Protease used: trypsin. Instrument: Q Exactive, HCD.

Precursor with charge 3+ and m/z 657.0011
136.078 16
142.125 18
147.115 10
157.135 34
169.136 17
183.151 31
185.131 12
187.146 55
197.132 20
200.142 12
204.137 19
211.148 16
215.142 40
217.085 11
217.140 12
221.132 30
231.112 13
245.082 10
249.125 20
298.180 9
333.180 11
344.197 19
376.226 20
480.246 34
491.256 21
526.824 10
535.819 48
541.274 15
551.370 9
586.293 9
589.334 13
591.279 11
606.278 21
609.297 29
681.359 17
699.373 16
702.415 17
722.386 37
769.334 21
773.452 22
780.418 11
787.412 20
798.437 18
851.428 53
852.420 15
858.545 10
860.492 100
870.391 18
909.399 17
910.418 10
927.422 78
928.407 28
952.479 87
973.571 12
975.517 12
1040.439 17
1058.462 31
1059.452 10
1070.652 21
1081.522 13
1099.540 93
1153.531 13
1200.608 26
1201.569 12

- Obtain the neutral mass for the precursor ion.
  1967.981 Da, the result of (m/z minus 1.00728) times 3.

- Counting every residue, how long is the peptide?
  A total of 19 residues.

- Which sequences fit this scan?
  AIQDGTIVLMGTYDDGATK
Confidence: secure, 99%

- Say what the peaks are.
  [(136.078, "Y immonium"), (147.115, "y1"), (157.135, "a2"), (185.131, "b2"), (376.226, "y4"), (491.256, "y5"), (586.293, "b6"), (606.278, "y6"), (681.359, "b7-H2O"), (699.373, "b7"), (769.334, "y7"), (780.418, "b8-H2O"), (798.437, "b8"), (870.391, "y8"), (909.399, "y9-H2O"), (927.422, "y9"), (1040.439, "y10-H2O"), (1058.462, "y10"), (1153.531, "y11-H2O"), (1200.608, "b12")]

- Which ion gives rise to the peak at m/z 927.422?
  That's y9 at m/z 927.422, in other words the last 9 residues (GTYDDGATK), charge 1+.

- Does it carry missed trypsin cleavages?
  Zero missed sites.